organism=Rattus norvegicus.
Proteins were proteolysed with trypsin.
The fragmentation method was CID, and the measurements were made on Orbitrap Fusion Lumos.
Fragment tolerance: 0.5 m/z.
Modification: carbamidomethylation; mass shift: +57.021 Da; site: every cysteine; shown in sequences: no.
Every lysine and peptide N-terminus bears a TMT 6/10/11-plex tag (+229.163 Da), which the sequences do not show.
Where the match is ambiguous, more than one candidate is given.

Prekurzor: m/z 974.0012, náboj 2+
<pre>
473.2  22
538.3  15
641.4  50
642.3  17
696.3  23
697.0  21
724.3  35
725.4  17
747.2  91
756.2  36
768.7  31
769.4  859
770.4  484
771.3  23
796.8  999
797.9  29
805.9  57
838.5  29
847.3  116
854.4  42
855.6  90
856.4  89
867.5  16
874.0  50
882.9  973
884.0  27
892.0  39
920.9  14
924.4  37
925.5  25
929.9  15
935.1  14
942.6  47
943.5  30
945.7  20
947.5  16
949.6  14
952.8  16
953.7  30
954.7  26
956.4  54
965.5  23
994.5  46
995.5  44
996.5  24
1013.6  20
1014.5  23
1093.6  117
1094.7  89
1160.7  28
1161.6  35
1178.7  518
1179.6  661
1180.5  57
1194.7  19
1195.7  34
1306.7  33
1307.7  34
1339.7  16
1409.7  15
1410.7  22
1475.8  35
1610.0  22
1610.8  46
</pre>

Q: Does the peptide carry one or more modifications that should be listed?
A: No, nothing to report.

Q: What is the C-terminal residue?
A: Residue: phenylalanine (F).

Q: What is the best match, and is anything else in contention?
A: ENPAQPGAVTGSATVTAF - 99%

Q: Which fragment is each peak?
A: 538.3 -> y5 | 696.3 -> y7 | 854.4 -> y9 | 1178.7 -> y13 | 1306.7 -> y14 | 473.2 -> b2 | 641.4 -> b4 | 769.4 -> b5 | 994.5 -> b8 | 1093.6 -> b9 | 1194.7 -> b10 | 1409.7 -> b13 | 1610.0 -> b15 | 1160.7 -> y13-H2O | 838.5 -> a6 | 642.3 -> b4+i | 770.4 -> b5+i | 1094.7 -> b9+i

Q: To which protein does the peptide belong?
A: Aspartate dehydrogenase domain-containing protein (rCG_54248, A6JAP0), residues 251 to 268 (other genes whose proteins hold it: 1).

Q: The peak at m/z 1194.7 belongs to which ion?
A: m/z: 1194.7 | Ion: b10 | Description: the first 10 residues (ENPAQPGAVT), charge 1+

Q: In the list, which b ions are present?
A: b2, b4, b5, b8, b9, b10, b13 and b15.

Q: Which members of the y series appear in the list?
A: y5, y7, y9, y13 and y14.